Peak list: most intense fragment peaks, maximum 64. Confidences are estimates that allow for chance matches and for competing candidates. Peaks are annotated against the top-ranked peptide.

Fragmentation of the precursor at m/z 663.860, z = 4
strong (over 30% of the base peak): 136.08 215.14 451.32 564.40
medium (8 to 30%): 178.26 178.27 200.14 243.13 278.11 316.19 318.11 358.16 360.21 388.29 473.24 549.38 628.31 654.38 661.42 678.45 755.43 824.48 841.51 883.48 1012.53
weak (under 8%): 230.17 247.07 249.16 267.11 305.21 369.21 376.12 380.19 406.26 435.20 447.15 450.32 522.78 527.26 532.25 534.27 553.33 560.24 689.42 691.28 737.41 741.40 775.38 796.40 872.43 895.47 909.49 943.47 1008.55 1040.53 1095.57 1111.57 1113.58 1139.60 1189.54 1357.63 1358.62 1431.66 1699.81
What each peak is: 451.32 is y1 +K[TMTpro], 564.40 is y2 +L, 678.45 is y3 +N, 841.51 is y4 +Y, 243.13 is b2 +IE, 358.16 is b3 +D, 560.24 is b5 +MA, 691.28 is b6 +M, 1431.66 is b12, 661.42 is y3-17, 824.48 is y4-17, 215.14 is a2, 532.25 is a5, 247.07 is internal DM, 267.11 is internal HE, 278.11 is internal YN, 318.11 is internal DMA, 376.12 is internal EDM, 380.19 is internal LHE, 435.20 is internal HEPA, 447.15 is internal EDMA, 527.26 is internal FLHE, 136.08 is Y immonium, 305.21 is intact tag
Top hit: IEDMAMLTFLHEPAVLYNLK[TMTpro]
ID confidence: 0.90
Modified residues: a TMTpro tag on K20
Molecular formula: C116[13C]7H195N25[15N]2O33S2
Theoretical neutral mass: 2651.4028 Da
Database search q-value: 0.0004
Neutral mass: 2651.411 Da

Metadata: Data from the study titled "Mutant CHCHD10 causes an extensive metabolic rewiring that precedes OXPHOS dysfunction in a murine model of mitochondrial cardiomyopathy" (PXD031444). The sample is from Mus musculus. Sample details: material: heart. The protease here was trypsin. Note that the data were acquired on Orbitrap Fusion Lumos with HCD fragmentation.